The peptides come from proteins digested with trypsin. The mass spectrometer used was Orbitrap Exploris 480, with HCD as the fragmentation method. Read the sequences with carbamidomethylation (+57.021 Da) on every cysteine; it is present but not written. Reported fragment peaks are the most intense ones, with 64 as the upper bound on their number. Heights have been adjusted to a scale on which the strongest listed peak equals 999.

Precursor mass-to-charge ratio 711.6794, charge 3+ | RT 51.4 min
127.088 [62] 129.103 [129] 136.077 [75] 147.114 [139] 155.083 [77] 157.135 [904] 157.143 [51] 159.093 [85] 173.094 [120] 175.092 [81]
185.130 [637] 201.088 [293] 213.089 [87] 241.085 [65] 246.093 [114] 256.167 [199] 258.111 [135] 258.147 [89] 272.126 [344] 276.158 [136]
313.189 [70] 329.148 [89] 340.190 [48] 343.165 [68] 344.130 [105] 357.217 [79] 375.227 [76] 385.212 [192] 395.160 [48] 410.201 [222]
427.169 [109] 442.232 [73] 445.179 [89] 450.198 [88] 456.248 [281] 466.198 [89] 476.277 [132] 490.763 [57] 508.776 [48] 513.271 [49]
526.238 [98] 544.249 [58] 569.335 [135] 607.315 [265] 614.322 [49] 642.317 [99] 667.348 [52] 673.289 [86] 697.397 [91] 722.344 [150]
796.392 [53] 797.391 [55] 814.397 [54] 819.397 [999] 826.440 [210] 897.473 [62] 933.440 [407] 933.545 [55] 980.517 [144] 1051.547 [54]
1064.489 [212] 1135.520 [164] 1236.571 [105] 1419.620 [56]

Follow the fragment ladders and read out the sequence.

Precursor (3+) at m/z 711.6794: neutral mass 2132.016 Da.

From the C-terminus, the y series, with water plus one proton (19.018) as its origin:
y1 147.114: +128.096 = K
y2 276.158: +129.044 = E
y3 375.227: +99.069 = V
y4 476.277: +101.050 = T
y5 607.315: +131.038 = M
y6 722.344: +115.029 = D
y7 819.397: +97.053 = P
y8 933.440: +114.043 = N
y9 1064.489: +131.049 = M
y10 1135.520: +71.031 = A
y11 1236.571: +101.051 = T
MH+ minus the last y ion: 896.45 = unidentified residues

Series: b; read from: N-terminus; start: a proton (1.007):
b2 185.130: +184.123 = a gap that may be A + L/I (this step gives no order)
b3 256.167: +71.037 = A
b4 385.212: +129.045 = E
b5 456.248: +71.036 = A
b6 569.335: +113.087 = L/I
b7 697.397: +128.062 = Q
b8 826.440: +129.043 = E
b9 897.473: +71.033 = A

So far the sequence reads [184.123 Da]AEALQEATAMNPDMTVEK, with masses in place of the unread parts. Read L as L or I.

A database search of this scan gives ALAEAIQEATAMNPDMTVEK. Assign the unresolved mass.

184.123 Da is AL, whose residues add up to 184.121.
Its calculated mass is 2132.013 Da, and the precursor gives 2132.016.

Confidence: 0.99
Assignments:
819.397 y7
157.135 a2
185.130 b2
933.440 y8
272.126 int AEA
201.088 int AE
456.248 b5
607.315 y5
410.201 y7++
1064.489 y9
826.440 b8
256.167 b3
385.212 b4
1135.520 y10
722.344 y6
980.517 b10-H2O
147.114 y1
276.158 y2
258.111 int QE
569.335 b6
476.277 y4
129.103 y1-H2O
173.094 int AT
246.093 int MN
344.130 int PDM
1236.571 y11
697.397 b7
445.179 int PDMT
258.147 y2-H2O
329.148 int QEA
213.089 int PD
673.289 int PDMTVE
357.217 y3-H2O
155.083 int AT-H2O
375.227 y3
442.232 int EAIQ
313.189 int AIQ
897.473 b9
544.249 int PDMTV
1419.620 y13-NH3
1051.547 b11-H2O